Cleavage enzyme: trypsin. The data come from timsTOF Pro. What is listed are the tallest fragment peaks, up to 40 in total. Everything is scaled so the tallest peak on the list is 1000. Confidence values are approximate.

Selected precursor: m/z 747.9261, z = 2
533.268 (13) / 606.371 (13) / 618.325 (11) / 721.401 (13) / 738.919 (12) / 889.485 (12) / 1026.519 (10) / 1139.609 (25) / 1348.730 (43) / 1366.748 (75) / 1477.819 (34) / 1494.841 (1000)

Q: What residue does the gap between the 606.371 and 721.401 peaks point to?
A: Observed 115.030, residue mass 115.027, matched to aspartate (D).

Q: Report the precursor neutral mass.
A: First m/z − 1.00728, then × 2: 1493.838 Da.

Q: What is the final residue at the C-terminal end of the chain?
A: Lysine, symbol K.

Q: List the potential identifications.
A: KNIIHDNKASNLK
Confidence: 0.99

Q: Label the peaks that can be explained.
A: 606.371 b5, 618.325 b11²⁺, 721.401 b6, 738.919 prec-H2O²⁺, 889.485 y8, 1026.519 y9, 1139.609 y10, 1348.730 b12, 1366.748 y12, 1494.841 prec

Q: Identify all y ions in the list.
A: y8, y9, y10 and y12.

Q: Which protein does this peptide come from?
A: Small ribosomal subunit protein bS20 (rpsT, A5FA35), residues 61 to 73.

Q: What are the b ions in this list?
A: b5, b6, b11 and b12.